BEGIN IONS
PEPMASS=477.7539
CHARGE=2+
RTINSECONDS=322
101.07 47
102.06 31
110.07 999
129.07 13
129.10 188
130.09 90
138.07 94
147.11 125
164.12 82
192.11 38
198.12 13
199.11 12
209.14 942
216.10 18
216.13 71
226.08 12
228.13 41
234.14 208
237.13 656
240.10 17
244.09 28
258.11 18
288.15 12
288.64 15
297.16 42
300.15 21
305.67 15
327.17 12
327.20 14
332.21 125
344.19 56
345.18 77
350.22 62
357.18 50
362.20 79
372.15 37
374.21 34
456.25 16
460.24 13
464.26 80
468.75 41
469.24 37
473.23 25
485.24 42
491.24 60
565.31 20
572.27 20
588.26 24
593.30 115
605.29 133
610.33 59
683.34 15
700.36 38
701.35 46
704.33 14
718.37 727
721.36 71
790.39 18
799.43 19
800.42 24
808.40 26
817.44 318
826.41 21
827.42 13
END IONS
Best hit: HVLNEQSK [confident, 99%]
Modifications: none; Formula: C40H67N13O14; Bonds covered: 7 of 7; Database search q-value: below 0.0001; Source protein: Fructose-1,6-bisphosphatase, cytosolic (AXG93_4491s1030, A0A176WS00); Protein positions: 18-25; Observed mass: 953.493 Da; Residues the ladder does not order: none
Fragment annotation:
- y1, 147.11
- y2, 234.14
- y3, 362.20
- y4, 491.24
- y5, 605.29
- y6, 718.37
- y7, 817.44
- b2, 237.13
- b3, 350.22
- b4, 464.26
- b5, 593.30
- b5^2, 297.16
- b6, 721.36
- b7, 808.40
- y1-18, 129.10
- y1-17, 130.09
- y2-18, 216.13
- y3-18, 344.19
- y3-17, 345.18
- y5-17, 588.26
- y6-18, 700.36
- y6-17, 701.35
- y7-18, 799.43
- b3-18, 332.21
- b5-18^2, 288.15
- b5-17^2, 288.64
- b6-17, 704.33
- b7-18, 790.39
- a2, 209.14
- a5, 565.31
- precursor-18^2, 468.75
- precursor-17^2, 469.24
- QS internal, 216.10
- NE-18 internal, 226.08
- LN internal, 228.13
- EQ-18 internal, 240.10
- NE internal, 244.09
- EQ internal, 258.11
- VLN internal, 327.20
- LNE internal, 357.18
- NEQ internal, 372.15
- VLNE internal, 456.25
- LNEQ internal, 485.24
- imm(Q), 101.07
- imm(E), 102.06
- imm(H), 110.07

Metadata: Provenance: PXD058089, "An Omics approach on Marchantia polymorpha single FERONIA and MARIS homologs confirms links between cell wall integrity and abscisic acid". The biological material was derived from Marchantia polymorpha. Sample conditions: run type: fraction series; material: thallus with rhizoids; pooled conditions: Tak-1, Tak-2, Mpfer-1, Mpmri-1; extract: strong cation exchange fractionation; fraction: SCX fraction 8. Protein digestion was performed with trypsin. The measurements used Q Exactive Plus as the mass spectrometer and HCD for fragmentation.